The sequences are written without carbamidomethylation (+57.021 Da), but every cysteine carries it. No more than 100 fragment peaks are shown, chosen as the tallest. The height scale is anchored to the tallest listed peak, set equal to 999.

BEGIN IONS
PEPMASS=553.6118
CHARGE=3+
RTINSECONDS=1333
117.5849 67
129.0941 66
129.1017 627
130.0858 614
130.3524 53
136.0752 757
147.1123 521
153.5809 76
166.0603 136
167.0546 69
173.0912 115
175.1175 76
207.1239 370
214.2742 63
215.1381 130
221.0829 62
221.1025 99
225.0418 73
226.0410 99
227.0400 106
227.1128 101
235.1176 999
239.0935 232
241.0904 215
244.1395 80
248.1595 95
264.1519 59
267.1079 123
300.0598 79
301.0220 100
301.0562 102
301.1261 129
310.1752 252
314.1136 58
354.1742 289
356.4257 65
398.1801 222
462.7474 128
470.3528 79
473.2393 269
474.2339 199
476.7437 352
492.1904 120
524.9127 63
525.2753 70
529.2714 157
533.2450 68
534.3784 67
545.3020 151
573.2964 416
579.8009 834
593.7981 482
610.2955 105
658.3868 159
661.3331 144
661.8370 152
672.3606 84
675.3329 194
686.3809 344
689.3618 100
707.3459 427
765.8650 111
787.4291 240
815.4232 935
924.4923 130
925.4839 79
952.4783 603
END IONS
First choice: SRETVIEHPHYYK
Certainty: near certain
Modifications: none; Molecular formula: C75H111N21O22; Calculated mass: 1657.8213 Da; Mass error: -4.6 ppm; Intensity explained: 69%; Cleavages seen: 10 of 12; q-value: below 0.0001; Organism: Nitrospira moscoviensis; Order taken from the database: S1-R2, E3-T4
Annotation: 147.1123 = y1+; 310.1752 = y2+; 473.2393 = y3+; 610.2955 = y4+; 707.3459 = y5+; 354.1742 = y5++; 244.1395 = b2+; 474.2339 = b4+; 573.2964 = b5+; 686.3809 = b6+; 815.4232 = b7+; 952.4783 = b8+; 476.7437 = b8++; 525.2753 = b9++; 593.7981 = b10++; 675.3329 = b11++; 129.1017 = y1-H2O+; 130.0858 = y1-NH3+; 227.1128 = b2-NH3+; 545.3020 = a5+; 658.3868 = a6+; 787.4291 = a7+; 924.4923 = a8+; 207.1239 = int. HP-CO; 235.1176 = int. HP; 267.1079 = int. EH; 301.1261 = int. HY; 398.1801 = int. PHY; 136.0752 = imm(Y)

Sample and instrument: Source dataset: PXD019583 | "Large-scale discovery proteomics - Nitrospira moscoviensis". The sample material stems from Nitrospira moscoviensis. Conditions of this sample: run type: fraction series; strain: M-1; genome: NZ_CP011801.1; material: cells; medium: NOB mineral salts medium with nitrite; setting: membrane bioreactor, steady state; extract: soluble protein fraction, high pH reversed-phase fractionated; fraction: high pH fraction 8. Protein cleavage by trypsin. MS used: Q Exactive.